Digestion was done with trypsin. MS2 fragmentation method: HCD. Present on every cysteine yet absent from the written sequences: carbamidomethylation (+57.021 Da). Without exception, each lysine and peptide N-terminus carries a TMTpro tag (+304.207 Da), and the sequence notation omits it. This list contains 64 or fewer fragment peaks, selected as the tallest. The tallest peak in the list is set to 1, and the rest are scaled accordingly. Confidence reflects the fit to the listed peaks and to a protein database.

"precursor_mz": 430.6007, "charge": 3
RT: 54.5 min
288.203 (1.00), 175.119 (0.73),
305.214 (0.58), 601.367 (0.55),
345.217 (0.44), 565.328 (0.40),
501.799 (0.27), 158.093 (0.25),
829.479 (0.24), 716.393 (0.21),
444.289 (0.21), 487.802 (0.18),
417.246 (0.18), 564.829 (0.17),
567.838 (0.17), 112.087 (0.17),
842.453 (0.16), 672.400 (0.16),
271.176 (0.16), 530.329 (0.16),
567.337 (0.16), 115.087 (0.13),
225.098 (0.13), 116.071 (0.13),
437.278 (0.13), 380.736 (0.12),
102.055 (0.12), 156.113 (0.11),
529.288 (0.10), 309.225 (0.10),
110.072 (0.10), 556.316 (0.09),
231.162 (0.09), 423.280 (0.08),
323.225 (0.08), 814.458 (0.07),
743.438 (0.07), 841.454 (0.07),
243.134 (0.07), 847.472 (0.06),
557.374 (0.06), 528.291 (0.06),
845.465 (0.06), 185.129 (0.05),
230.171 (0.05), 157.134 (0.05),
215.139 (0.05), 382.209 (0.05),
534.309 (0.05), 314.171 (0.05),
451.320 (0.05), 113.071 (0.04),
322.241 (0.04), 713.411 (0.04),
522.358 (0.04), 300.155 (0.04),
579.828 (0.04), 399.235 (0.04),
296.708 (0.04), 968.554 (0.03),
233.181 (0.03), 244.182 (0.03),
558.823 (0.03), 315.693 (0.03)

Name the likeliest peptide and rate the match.
- RLDALELR, very high, 99%

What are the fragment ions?
y1 = 175.119, y2 = 288.203, y3 = 417.246, y4 = 530.329, y5 = 601.367, y6 = 716.393, y7 = 829.479, b1++ = 231.162, b3++ = 345.217, b4++ = 380.736, b5++ = 437.278, b6++ = 501.799, y1-NH3 = 158.093, y2-NH3 = 271.176, y3-H2O = 399.235, b2-NH3 = 557.374, b3-NH3 = 672.400, b4-NH3 = 743.438, int(AL-CO) = 157.134, int(AL) = 185.129, int(LE-CO) = 215.139, int(LE) = 243.134, int(LDA) = 300.155, int(ALE) = 314.171, immonium E = 102.055, immonium R-NH3 = 112.087, cleaved tag = 305.214

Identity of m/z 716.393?
Ion: y6. m/z: 716.393. Corresponds to the last 6 residues (DALELR), charge 1+.